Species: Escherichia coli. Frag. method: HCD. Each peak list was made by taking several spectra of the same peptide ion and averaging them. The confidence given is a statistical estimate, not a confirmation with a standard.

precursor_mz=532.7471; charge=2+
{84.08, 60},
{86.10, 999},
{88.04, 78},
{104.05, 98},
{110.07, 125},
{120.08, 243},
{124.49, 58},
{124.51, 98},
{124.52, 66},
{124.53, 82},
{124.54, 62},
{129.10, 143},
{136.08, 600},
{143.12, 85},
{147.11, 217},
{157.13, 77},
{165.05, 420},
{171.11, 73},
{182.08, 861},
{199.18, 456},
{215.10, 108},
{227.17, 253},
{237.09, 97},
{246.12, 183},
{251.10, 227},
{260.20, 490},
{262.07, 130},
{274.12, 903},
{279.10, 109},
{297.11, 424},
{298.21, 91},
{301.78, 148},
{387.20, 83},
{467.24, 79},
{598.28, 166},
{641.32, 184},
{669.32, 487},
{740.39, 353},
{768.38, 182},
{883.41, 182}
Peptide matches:
#1 RYFMAVDY | 99%
Mods: none
Chemical formula: C50H69N11O13S
Monoisotopic mass: 1063.4797 Da
Cleavages seen: 5 of 7
Species: Escherichia coli
Explained peaks:
y1: 182.08
y2: 297.11
b3: 467.24
b4: 598.28
b5: 669.32
b6: 768.38
b7: 883.41
y2-H2O: 279.10
a5: 641.32
a6: 740.39
immonium D: 88.04
immonium M: 104.05
immonium F: 120.08
immonium Y: 136.08